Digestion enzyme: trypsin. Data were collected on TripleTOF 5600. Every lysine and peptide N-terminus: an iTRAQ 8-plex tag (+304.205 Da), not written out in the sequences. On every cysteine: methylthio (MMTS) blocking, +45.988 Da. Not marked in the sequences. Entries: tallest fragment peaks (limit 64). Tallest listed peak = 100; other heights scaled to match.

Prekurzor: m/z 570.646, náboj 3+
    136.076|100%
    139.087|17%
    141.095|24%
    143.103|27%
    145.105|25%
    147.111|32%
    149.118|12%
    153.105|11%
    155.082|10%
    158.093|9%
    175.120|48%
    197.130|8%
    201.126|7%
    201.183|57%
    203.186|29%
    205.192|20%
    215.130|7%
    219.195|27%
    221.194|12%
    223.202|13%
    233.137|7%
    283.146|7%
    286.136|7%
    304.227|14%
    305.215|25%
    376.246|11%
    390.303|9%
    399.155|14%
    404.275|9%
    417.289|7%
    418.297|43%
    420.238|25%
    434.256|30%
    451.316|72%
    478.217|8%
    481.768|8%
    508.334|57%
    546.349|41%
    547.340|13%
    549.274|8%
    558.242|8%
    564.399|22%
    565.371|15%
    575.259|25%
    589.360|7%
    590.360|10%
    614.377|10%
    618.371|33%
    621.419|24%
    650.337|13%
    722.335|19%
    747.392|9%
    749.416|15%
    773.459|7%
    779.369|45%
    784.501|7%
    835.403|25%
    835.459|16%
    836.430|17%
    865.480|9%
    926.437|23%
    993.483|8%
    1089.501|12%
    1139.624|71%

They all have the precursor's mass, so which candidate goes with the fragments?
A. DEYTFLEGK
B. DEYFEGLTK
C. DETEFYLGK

DETEFYLGK (C).

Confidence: 99%
Annotation:
136.076: Y immonium
451.316: y1
508.334: y2
779.369: b4
420.238: b1
621.419: y3
926.437: b5
1089.501: b6
549.274: b2